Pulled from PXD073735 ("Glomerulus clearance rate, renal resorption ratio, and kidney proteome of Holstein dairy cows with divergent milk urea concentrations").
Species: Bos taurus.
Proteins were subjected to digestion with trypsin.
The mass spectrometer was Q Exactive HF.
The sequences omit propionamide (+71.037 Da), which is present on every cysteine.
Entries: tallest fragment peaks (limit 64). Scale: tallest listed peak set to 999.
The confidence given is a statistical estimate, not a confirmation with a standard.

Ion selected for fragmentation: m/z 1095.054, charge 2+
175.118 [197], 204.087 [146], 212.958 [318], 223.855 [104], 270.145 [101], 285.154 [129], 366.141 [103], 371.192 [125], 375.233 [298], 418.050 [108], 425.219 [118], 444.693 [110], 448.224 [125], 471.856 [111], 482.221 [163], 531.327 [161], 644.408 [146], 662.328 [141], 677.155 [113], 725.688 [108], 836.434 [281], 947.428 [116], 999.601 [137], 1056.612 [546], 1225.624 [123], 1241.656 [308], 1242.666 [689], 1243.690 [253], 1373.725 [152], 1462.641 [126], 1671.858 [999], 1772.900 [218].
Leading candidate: ETSVTPSNMWGGQGLLGVSIR
Conf.: 99%
Monoisotopic mass: 2188.0947 Da
Explained intensity: 46%
Bond coverage: 9 of 20
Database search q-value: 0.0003
Source protein: Golgi reassembly stacking protein 2 (GORASP2, A0A3Q1MS08)
Precursor neutral mass: 2188.093 Da
Order not fixed by the main ion series: E1-V4, P6-N8, M9-W10, G12-L15, G17-V18, S19-I20
Peaks accounted for: 175.118 (y1), 375.233 (y3), 531.327 (y5), 644.408 (y6), 999.601 (y10), 1056.612 (y11), 1373.725 (y13), 1671.858 (y16), 836.434 (y16²⁺), 1772.900 (y17)